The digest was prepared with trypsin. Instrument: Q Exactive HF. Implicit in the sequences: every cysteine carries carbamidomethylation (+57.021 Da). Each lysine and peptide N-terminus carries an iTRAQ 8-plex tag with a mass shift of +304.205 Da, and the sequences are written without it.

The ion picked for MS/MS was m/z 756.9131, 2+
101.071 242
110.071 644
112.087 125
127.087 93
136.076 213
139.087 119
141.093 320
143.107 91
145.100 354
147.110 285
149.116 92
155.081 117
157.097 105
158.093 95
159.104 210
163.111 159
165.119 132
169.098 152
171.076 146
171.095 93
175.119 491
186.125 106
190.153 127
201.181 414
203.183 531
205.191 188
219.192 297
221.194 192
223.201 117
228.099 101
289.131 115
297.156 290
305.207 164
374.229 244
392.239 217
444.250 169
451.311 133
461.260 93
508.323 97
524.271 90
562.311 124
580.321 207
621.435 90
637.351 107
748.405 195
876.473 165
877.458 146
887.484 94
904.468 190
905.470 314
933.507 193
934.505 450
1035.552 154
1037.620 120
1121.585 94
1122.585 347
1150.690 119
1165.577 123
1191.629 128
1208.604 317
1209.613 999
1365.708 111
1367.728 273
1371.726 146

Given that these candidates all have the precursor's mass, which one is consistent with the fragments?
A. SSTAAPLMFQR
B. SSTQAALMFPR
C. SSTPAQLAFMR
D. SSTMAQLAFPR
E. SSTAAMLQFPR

SSTPAQLAFMR, listed as C.

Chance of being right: 0.99
Fragment assignments:
y1	175.119
y4	524.271
y5	637.351
y8	933.507
y10	1121.585
b1	392.239
b3	580.321
b5	748.405
b6	876.473
y1-NH3	158.093
y2-NH3	289.131
b2-H2O	461.260
b3-H2O	562.311
imm Q	101.071
imm R-NH3	112.087